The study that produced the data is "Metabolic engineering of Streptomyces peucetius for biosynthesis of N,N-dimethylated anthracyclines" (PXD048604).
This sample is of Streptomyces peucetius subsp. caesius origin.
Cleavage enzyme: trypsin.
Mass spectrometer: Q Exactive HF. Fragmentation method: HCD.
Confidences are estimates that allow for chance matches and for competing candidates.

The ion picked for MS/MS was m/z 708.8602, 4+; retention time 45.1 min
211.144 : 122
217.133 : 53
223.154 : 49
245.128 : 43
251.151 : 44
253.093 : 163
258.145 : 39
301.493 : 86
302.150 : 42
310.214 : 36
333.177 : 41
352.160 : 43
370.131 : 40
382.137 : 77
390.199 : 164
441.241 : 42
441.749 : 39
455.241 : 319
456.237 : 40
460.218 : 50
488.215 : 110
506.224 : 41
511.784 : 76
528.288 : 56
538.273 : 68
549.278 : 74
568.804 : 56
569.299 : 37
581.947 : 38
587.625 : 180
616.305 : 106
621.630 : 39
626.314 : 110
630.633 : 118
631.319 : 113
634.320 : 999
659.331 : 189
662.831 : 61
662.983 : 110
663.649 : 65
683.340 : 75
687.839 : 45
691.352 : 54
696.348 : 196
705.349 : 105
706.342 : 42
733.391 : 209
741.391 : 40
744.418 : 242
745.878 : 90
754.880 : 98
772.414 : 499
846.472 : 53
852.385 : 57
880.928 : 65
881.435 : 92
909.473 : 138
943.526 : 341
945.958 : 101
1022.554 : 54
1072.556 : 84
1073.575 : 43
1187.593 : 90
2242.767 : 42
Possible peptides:
1. RVNTGMIHINDGTVHDEPIVPFGGEK (99%)
Formula: C123H194N36O39S; Precursor error: +3.3 ppm; Matched intensity: 83%; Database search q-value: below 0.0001; Measured neutral mass: 2831.412 Da
Fragment assignments: int(PI) at 211.144, int(PF-CO) at 217.133, int(IH-CO) at 223.154, int(PF) at 245.128, int(IH) at 251.151, int(HD) at 253.093, y2-H2O at 258.145, int(PFG) at 302.150, int(PIV) at 310.214, y3 at 333.177, int(VHD) at 352.160, int(HDE) at 382.137, y4 at 390.199, b8++ at 455.241, int(PFGGE) at 488.215, b9++ at 511.784, b5 at 528.288, b15+++ at 549.278, b10++ at 568.804, b16+++ at 587.625, y6-H2O at 616.305, b11++ at 626.314, b17+++ at 630.633, y6 at 634.320, b6 at 659.331, y12++ at 662.831, b18+++ at 662.983, b13-H2O++ at 696.348, b13++ at 705.349, y7 at 733.391, a7 at 744.418, b14-H2O++ at 745.878, b14++ at 754.880, b7 at 772.414, y8 at 846.472, b16++ at 880.928, b16++ iso1 at 881.435, b8 at 909.473, y9 at 943.526, b9 at 1022.554, y10 at 1072.556, y11 at 1187.593